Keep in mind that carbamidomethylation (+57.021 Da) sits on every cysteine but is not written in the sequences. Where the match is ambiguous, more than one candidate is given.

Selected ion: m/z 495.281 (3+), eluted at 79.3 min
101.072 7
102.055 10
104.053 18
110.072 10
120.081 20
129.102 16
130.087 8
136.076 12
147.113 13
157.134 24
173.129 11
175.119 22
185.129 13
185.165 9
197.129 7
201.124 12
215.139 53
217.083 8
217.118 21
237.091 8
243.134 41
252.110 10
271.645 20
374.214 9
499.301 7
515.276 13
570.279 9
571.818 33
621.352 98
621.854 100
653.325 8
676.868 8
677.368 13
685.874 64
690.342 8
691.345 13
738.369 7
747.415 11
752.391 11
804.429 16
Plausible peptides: {"IEVLQRELEQAR": "confident"}
Modified residues: none
Molecular formula: C63H110N20O21
Calculated mass: 1482.8154 Da
Precursor neutral mass: 1482.821 Da
Matched peaks:
* 175.119 = y1
* 374.214 = y3
* 515.276 = y8(2+)
* 571.818 = y9(2+)
* 621.352 = y10(2+)
* 685.874 = y11(2+)
* 243.134 = b2
* 676.868 = y11-18(2+)
* 215.139 = a2
* 101.072 = immonium Q
* 102.055 = immonium E
* 621.854 = y10(2+) isotope
* 677.368 = y11-18(2+) isotope

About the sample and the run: Derived from Homo sapiens. The sample: method: Q Exactive, LC-MS/MS. Peptides were produced with trypsin as the protease. Which fragmentation method? HCD.